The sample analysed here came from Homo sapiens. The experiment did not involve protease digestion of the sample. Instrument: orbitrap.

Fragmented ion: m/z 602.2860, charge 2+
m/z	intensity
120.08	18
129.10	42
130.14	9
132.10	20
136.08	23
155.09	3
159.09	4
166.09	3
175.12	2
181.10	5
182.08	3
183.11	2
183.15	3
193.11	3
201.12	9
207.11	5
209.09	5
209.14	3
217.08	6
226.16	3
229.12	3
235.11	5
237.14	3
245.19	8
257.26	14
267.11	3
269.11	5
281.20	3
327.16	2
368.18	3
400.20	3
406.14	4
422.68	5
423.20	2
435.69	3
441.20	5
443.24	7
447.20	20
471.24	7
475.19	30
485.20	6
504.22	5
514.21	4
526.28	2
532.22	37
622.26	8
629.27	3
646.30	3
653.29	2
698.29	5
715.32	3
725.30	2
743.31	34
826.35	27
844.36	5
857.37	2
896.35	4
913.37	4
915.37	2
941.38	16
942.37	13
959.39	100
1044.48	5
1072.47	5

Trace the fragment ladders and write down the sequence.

A precursor at m/z 602.2860 with charge 2+ means a neutral mass of 1202.557 Da.

b ions, from the N-terminus, starting at a proton (1.007):
b2 209.09: +208.08 = possibly A + H (order not shown)
b4 475.19: +266.10 = possibly E + H (order not shown)
b5 532.22: +57.03 = G
b6 629.27: +97.05 = P
b7 743.31: +114.04 = N
b8 844.36: +101.05 = T
b9 959.39: +115.03 = D
b10 1072.47: +113.08 = L/I
Gap from the last b ion to MH+ - H2O: 113.08 = L/I

From these steps alone: {208.08}{266.10}GPNTDLL. L is written for L/I.

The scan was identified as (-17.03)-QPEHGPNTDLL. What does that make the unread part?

(-17.03)-QP accounts for the 208.08 gap (calc. 208.085).
EH accounts for the 266.10 gap (calc. 266.102).
The peptide's calculated mass is 1202.557 Da.

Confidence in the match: firm, 99%
Assignments:
132.10 y1
181.10 a2
201.12 internal DL-CO
209.09 b2
217.08 internal TD
229.12 internal DL
245.19 y2
267.11 internal EH
422.68 b8(2+)
447.20 a4
475.19 b4
504.22 a5
514.21 b5-H2O
532.22 b5
629.27 b6
715.32 a7
725.30 b7-H2O
743.31 b7
826.35 b8-H2O
844.36 b8
941.38 b9-H2O
942.37 b9-NH3
959.39 b9
1044.48 a10
1072.47 b10